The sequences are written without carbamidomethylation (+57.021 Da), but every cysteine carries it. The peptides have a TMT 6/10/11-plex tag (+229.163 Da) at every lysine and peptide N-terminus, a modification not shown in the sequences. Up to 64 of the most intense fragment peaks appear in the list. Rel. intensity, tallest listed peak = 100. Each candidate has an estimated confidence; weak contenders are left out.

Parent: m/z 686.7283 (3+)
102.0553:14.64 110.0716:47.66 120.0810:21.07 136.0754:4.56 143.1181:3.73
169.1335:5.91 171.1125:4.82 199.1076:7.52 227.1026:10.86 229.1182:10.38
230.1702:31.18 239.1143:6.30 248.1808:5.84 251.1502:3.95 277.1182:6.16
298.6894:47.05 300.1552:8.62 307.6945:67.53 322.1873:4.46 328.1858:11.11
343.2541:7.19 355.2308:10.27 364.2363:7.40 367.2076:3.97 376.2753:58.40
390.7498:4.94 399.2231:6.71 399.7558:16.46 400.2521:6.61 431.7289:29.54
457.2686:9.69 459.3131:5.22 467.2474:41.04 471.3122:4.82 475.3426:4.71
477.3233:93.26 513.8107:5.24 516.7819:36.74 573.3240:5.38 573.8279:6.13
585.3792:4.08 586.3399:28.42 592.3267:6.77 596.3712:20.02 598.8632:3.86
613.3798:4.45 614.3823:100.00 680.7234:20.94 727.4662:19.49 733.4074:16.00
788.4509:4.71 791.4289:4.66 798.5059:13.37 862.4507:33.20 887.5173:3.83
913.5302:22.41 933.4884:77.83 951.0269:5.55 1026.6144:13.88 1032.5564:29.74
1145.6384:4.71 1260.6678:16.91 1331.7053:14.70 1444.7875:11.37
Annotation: 376.2753 y1, 477.3233 y2, 614.3823 y3, 307.6945 y3^2, 727.4662 y4, 364.2363 y4^2, 798.5059 y5, 399.7558 y5^2, 913.5302 y6, 457.2686 y6^2, 1026.6144 y7, 513.8107 y7^2, 598.8632 y9^2, 343.2541 b1, 471.3122 b3, 586.3399 b4, 733.4074 b5, 862.4507 b6, 933.4884 b7, 1032.5564 b8, 1145.6384 b9, 1260.6678 b10, 1331.7053 b11, 1444.7875 b12, 791.4289 b13^2, 459.3131 y2-H2O, 596.3712 y3-H2O, 298.6894 y3-H2O^2, 355.2308 y4-H2O^2, 390.7498 y5-H2O^2, 680.7234 parent-H2O^3, 143.1181 int AV-CO, 171.1125 int AV, 229.1182 int LD, 239.1143 int HT, 251.1502 int IH, 277.1182 int FE, 300.1552 int EAV, 322.1873 int AIH, 328.1858 int VLD, 399.2231 int AVLD, 102.0553 imm(E), 110.0716 imm(H), 120.0810 imm(F), 230.1702 whole tag
Sequence: LGADFEAVLDAIHTK
Posterior probability: 99%
Formula: C88[13C]8H154N20[15N]2O27
Mass error: +3.3 ppm
Share of listed intensity explained: 83%
Bonds covered: 13 of 14
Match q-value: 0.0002
Protein match: Elongation factor G (fusA, A0A6P1ZMF2)
Observed mass: 2057.163 Da
Order taken from the database: G2-A3

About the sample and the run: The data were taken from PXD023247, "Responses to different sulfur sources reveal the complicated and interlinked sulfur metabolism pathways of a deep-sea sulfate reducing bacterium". In terms of species, the sample is from Oceanidesulfovibrio marinus. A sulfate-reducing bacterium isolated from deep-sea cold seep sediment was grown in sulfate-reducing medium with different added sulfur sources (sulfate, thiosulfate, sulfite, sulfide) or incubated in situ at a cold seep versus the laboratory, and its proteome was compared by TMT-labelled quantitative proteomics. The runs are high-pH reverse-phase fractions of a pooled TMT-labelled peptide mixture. Sample details: run type: fraction series; strain: CS1; material: cells. Cleaved with trypsin. The measurements used Q Exactive Plus as the mass spectrometer and HCD for fragmentation.